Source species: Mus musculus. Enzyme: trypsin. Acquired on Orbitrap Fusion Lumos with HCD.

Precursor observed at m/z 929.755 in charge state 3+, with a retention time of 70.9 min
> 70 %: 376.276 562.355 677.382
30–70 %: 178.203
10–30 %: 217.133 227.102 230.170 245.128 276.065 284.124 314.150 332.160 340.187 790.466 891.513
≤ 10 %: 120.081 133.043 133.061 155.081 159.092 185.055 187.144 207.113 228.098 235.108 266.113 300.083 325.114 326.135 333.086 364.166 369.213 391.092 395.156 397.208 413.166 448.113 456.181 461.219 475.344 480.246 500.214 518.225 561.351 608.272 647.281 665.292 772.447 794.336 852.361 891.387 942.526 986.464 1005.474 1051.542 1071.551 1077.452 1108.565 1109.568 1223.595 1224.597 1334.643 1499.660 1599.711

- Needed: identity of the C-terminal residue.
  It is lysine (K).

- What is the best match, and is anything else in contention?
  ADPFSFEGPEIVDC(cam)DGC(cam)TIDWK(tmt)
ID confidence: confident, 99%

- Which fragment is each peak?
  - 120.081: immonium F
- 133.043: immonium C(cam)
- 155.081: GP internal
- 159.092: immonium W
- 207.113: FS-CO internal
- 217.133: PF-CO internal
- 227.102: PE internal
- 230.170: tag ion
- 235.108: FS internal
- 245.128: PF internal
- 266.113: b3-H2O
- 276.065: DC(cam) internal
- 284.124: b3
- 314.150: PFS-H2O internal
- 332.160: PFS internal
- 333.086: C(cam)DG internal
- 340.187: PEI internal
- 376.276: y1
- 391.092: DC(cam)D internal
- 397.208: GPEI internal
- 413.166: EGPE internal
- 448.113: DC(cam)DG internal
- 500.214: b5-H2O
- 518.225: b5
- 562.355: y2
- 608.272: PFSFE internal
- 647.281: b6-H2O
- 665.292: b6
- 677.382: y3
- 790.466: y4
- 794.336: b7
- 891.513: y5
- 1051.542: y6
- 1077.452: b10
- 1108.565: y7
- 1109.568: y7 M+1
- 1223.595: y8
- 1224.597: y8 M+1

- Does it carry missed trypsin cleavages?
  No site was missed.

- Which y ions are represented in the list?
  y1, y2, y3, y4, y5, y6, y7 and y8.